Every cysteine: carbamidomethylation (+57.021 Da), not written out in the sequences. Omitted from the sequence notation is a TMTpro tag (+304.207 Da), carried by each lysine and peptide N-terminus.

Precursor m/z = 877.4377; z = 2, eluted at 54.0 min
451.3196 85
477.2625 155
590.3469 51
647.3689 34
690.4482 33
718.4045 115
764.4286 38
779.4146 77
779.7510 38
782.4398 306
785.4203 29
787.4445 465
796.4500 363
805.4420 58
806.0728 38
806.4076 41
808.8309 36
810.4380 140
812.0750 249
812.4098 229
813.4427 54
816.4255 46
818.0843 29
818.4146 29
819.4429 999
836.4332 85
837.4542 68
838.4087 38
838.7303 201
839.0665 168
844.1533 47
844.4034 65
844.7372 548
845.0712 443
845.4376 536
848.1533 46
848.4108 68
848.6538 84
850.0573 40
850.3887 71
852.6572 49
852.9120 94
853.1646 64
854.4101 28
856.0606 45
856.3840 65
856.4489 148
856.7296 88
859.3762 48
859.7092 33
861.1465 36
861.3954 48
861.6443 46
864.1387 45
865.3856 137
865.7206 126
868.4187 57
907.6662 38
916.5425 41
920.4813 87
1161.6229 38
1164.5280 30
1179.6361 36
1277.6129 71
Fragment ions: 451.3196: y1 +K, 782.4398: y4 +PSM(+15.99), 1164.5280: y8, 1277.6129: y9 +L, 477.2625: b2 +GD, 590.3469: b3 +L, 647.3689: b4 +G, 718.4045: b5 +A, 805.4420: b6 +S, 764.4286: y4-18, 1179.6361: y9-98, 845.4376: prec-64(2+)
Rank 1: GDLGASS(+79.97)PSM(+15.99)K
Certainty: 0.90
Also possible: -
Elemental formula: C58[13C]14H123N14[15N]4O27PS
Monoisotopic mass: 1752.8614 Da
Precursor mass error: -0.3 ppm
Bonds covered: 7 of 10
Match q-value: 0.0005
Precursor neutral mass: 1752.861 Da
Order not shown by the fragments: G1-D2, P8-M10

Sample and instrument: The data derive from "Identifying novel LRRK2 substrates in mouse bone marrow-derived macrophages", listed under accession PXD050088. This one is from Mus musculus. Conditions of this sample: material: bone marrow-derived macrophages. The digestion used trypsin. Mass spectrometer Orbitrap Eclipse, fragmentation CID.